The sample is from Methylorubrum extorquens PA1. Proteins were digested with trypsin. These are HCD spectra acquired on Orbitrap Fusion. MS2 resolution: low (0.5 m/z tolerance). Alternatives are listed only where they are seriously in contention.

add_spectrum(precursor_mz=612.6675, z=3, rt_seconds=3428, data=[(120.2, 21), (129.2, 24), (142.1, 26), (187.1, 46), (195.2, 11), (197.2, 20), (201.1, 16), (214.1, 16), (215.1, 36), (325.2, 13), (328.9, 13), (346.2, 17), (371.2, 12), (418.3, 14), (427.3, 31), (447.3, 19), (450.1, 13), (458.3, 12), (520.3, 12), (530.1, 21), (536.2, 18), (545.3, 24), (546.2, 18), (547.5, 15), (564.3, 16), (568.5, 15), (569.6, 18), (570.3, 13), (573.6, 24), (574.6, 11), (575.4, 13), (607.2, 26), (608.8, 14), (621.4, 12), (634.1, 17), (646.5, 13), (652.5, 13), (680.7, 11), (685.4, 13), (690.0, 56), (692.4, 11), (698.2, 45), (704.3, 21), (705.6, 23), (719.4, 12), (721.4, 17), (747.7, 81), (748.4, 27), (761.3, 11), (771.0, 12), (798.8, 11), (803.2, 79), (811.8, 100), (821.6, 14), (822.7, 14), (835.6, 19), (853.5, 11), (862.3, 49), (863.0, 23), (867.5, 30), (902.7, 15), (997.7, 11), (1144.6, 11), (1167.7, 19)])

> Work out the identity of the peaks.
201.1  y3²⁺ +LLR
458.3  y4 +G
545.3  y5 +S
692.4  y6 +F
821.6  y7 +E
634.1  y11²⁺
698.2  y12²⁺ +Q
747.7  y13²⁺ +V
811.8  y14²⁺ +Q
862.3  y15²⁺ +T
215.1  b2 +LT
1144.6  b10
646.5  b11²⁺ +F
690.0  b12²⁺ +S
197.2  b2-H2O
325.2  b3-H2O
187.1  a2
120.2  immonium F

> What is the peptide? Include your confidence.
1. LTQVQTSEKEFSGLLR 99%

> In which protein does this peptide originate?
Uncharacterized protein (BK022_12800, A0A1S1P4Z4), residues 88 to 103 (not unique: other genes encoding it, 1).

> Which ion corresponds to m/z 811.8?
At m/z 811.8 the ion is y14²⁺, which denotes the last 14 residues (QVQTSEKEFSGLLR), charge 2+.